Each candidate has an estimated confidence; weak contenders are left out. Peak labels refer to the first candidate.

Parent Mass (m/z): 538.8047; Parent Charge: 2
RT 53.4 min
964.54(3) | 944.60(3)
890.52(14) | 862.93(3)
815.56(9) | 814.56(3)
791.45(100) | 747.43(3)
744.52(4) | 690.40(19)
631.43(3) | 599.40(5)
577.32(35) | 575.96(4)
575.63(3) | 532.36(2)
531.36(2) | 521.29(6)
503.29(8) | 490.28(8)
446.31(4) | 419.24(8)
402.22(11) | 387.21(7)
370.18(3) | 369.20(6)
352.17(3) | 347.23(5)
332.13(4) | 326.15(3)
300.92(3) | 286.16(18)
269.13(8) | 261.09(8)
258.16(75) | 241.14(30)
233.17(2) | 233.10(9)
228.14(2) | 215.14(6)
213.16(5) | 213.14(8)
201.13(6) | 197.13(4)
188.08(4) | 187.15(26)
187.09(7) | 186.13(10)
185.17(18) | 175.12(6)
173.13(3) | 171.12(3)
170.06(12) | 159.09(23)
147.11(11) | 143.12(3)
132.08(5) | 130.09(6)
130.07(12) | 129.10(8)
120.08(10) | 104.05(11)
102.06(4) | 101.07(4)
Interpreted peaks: 175.12: y1 +R; 419.24: y3 +PF; 490.28: y4 +A; 577.32: y5 +S; 690.40: y6 +I; 791.45: y7 +T; 890.52: y8 +V; 286.16: b2 +WV; 387.21: b3 +T; 402.22: y3-NH3; 369.20: b3-H2O; 258.16: a2; 173.13: internal VT-CO; 187.15: internal TI-CO; 197.13: internal TI-H2O; 201.13: internal VT; 215.14: internal TI; 120.08: imm. F; 159.09: imm. W
Top candidate: WVTISAPFR
How sure: very strong, 99%
Alternatives: none close
Modifications: none; Error: +12.4 ppm; Intensity explained: 58%; Backbone bonds with an ion: 7 of 8; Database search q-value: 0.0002; Residues whose order the peaks leave open: P7-F8

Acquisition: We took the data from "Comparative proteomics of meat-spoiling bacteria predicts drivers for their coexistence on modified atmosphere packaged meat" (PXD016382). Sample conditions: material: bacterial cells; medium: meat simulation medium; time: exponential growth phase. Proteolytic enzyme: trypsin. Note that the data were acquired on Q Exactive HF-X with HCD fragmentation.